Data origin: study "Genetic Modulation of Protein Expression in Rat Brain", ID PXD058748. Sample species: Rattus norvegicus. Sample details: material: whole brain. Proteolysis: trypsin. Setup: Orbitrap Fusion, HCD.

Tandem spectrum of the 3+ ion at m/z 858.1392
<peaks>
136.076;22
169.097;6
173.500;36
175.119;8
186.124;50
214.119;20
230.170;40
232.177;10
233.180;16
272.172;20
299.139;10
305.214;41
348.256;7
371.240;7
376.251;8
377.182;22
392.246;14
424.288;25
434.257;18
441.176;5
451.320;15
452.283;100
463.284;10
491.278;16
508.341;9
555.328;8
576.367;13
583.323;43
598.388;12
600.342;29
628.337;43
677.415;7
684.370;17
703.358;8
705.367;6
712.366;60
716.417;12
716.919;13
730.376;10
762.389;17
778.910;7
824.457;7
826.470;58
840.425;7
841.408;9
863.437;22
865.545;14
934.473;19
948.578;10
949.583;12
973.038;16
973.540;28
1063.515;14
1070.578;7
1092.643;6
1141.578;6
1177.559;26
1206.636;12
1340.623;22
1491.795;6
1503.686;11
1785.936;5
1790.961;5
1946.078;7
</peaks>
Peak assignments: 628.337 (b3) | 305.214 (tag ion) | 600.342 (a3) | 973.540 (y15++ 13C) | 434.257 (b1) | 491.278 (b2) | 973.038 (y15++) | 451.320 (y1) | 865.545 (y5) | 716.919 (y10++ 13C) | 598.388 (y2) | 716.417 (y10++) | 463.284 (a2) | 824.457 (b5) | 1141.578 (b8)
Plausible peptides: {"[+304.2071]-EGHPVTSEPSRPEPAVFK[+304.2071]": 0.90}
Mods: a TMTpro tag on the N-terminus and a TMTpro tag on K18; Molecular formula: C103[13C]14H184N26[15N]4O34; Mass error: +0.6 ppm; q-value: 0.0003; Protein match: Thiosulfate sulfurtransferase (Tst, P24329); Residues: 137-154; Observed mass: 2571.396 Da; Stretches of unproven order: P4-V5, T6-E8, P9-E13, P14-V16